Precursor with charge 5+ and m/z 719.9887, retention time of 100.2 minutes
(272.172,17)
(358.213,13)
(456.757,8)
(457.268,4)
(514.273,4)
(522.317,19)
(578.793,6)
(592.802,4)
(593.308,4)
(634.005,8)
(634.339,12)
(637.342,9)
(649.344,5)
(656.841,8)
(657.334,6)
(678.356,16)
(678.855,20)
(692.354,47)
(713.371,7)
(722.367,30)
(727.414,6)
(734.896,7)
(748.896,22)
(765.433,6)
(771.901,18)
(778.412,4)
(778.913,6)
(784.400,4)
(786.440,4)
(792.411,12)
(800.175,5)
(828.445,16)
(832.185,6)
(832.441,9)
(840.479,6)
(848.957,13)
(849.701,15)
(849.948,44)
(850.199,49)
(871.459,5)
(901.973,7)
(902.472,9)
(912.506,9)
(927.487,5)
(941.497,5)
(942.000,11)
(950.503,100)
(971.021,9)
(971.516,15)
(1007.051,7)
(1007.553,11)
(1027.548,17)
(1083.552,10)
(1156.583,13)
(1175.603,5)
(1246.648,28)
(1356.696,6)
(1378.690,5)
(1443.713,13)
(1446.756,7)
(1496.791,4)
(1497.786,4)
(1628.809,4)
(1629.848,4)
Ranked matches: {"SLAQEALRDVLSYHIPFLVSSIEDFKDHIPR": "99%"}
Modified residues: none | Error: +6.6 ppm | Intensity explained: 56% | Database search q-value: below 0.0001 | Organism: Homo sapiens | Precursor neutral mass: 3594.907 Da | Stretches of unproven order: S1-D9, V10-Y13, S21-I22, H28-I29, P30-R31
Annotated peaks: y2 = 272.172; internal IPF = 358.213; y7^2 = 456.757; y8^2 = 514.273; y4 = 522.317; y9^2 = 578.793; y16^3 = 634.005; y16^3 iso1 = 634.339; y5 = 637.342; y11^2 = 678.855; y12^2 = 722.367; y6 = 765.433; y13^2 = 771.901; b14^2 = 792.411; y14^2 = 828.445; b15^2 = 848.957; y22^3 = 871.459; y15^2 = 901.973; y15^2 iso1 = 902.472; y7 = 912.506; y16-18^2 = 941.497; y16-17^2 = 942.000; y16^2 = 950.503; b17^2 = 971.021; b17^2 iso1 = 971.516; y17^2 = 1007.051; y17^2 iso1 = 1007.553; y8 = 1027.548; y9 = 1156.583; y11 = 1356.696; y12 = 1443.713; b13 = 1446.756

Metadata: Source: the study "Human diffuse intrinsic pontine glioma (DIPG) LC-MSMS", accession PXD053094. The sample under study is from Homo sapiens. Experimental condition: material: anti-Flag immunoprecipitate from whole-cell lysate; extract: Flag affinity pull-down, SDS-PAGE gel bands. The digesting enzyme was trypsin. For these measurements the instrument was Q Exactive HF and fragmentation was done by HCD.